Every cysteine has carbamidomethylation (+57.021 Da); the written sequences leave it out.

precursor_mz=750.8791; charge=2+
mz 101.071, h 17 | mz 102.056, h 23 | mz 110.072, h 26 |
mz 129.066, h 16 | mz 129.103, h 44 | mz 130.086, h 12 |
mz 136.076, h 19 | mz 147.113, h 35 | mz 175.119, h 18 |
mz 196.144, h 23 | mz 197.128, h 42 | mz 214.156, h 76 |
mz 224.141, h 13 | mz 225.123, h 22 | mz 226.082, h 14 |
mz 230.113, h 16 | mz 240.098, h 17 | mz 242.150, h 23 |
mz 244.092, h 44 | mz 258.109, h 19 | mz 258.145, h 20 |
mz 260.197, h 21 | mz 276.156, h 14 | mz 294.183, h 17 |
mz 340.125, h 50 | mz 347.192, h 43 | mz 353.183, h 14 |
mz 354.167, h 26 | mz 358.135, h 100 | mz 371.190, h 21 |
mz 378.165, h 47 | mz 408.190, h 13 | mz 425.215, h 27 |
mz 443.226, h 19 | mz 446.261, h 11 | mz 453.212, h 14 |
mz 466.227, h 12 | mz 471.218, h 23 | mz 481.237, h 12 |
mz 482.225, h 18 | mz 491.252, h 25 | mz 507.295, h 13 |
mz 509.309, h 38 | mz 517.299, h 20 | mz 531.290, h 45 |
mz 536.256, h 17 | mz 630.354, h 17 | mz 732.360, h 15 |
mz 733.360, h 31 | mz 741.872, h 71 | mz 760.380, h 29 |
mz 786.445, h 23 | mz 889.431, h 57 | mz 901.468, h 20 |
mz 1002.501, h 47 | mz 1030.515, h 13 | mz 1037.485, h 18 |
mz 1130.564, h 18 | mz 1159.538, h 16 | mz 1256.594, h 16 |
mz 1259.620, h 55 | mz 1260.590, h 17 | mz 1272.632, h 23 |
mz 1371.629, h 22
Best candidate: QIEQLENEAVAEK, probability 99%
Mods: none; Monoisotopic mass: 1499.7468 Da; Precursor mass error: -2.1 ppm; Backbone bonds with an ion: 10 of 12; Neutral mass: 1499.744 Da; Order not shown by the fragments: Q1-I2, N7-E8
Labelled peaks:
mz 101.071, h 17, annotation a1 | mz 102.056, h 23, annotation immonium E | mz 110.072, h 26, annotation ? |
mz 129.066, h 16, annotation ? | mz 129.103, h 44, annotation y1-H2O | mz 130.086, h 12, annotation y1-NH3 |
mz 136.076, h 19, annotation ? | mz 147.113, h 35, annotation y1 | mz 175.119, h 18, annotation ? |
mz 196.144, h 23, annotation ? | mz 197.128, h 42, annotation ? | mz 214.156, h 76, annotation a2 |
mz 224.141, h 13, annotation b2-H2O | mz 225.123, h 22, annotation b2-NH3 | mz 226.082, h 14, annotation internal-EN-H2O |
mz 230.113, h 16, annotation internal-EQ-CO | mz 240.098, h 17, annotation internal-EQ-H2O | mz 242.150, h 23, annotation b2 |
mz 244.092, h 44, annotation internal-EN | mz 258.109, h 19, annotation internal-EQ | mz 258.145, h 20, annotation y2-H2O |
mz 260.197, h 21, annotation ? | mz 276.156, h 14, annotation y2 | mz 294.183, h 17, annotation ? |
mz 340.125, h 50, annotation ? | mz 347.192, h 43, annotation y3 | mz 353.183, h 14, annotation b3-H2O |
mz 354.167, h 26, annotation b3-NH3 | mz 358.135, h 100, annotation ? | mz 371.190, h 21, annotation b3 |
mz 378.165, h 47, annotation ? | mz 408.190, h 13, annotation ? | mz 425.215, h 27, annotation ? |
mz 443.226, h 19, annotation ? | mz 446.261, h 11, annotation y4 | mz 453.212, h 14, annotation ? |
mz 466.227, h 12, annotation ? | mz 471.218, h 23, annotation ? | mz 481.237, h 12, annotation b4-H2O |
mz 482.225, h 18, annotation b4-NH3 | mz 491.252, h 25, annotation ? | mz 507.295, h 13, annotation ? |
mz 509.309, h 38, annotation ? | mz 517.299, h 20, annotation y5 | mz 531.290, h 45, annotation ? |
mz 536.256, h 17, annotation ? | mz 630.354, h 17, annotation ? | mz 732.360, h 15, annotation ? |
mz 733.360, h 31, annotation ? | mz 741.872, h 71, annotation precursor-H2O++ | mz 760.380, h 29, annotation y7 |
mz 786.445, h 23, annotation ? | mz 889.431, h 57, annotation y8 | mz 901.468, h 20, annotation ? |
mz 1002.501, h 47, annotation y9 | mz 1030.515, h 13, annotation ? | mz 1037.485, h 18, annotation b9-H2O |
mz 1130.564, h 18, annotation y10 | mz 1159.538, h 16, annotation ? | mz 1256.594, h 16, annotation ? |
mz 1259.620, h 55, annotation y11 | mz 1260.590, h 17, annotation ? | mz 1272.632, h 23, annotation ? |
mz 1371.629, h 22, annotation ?

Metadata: The peptides result from digestion with trypsin. Method used for fragmentation: HCD.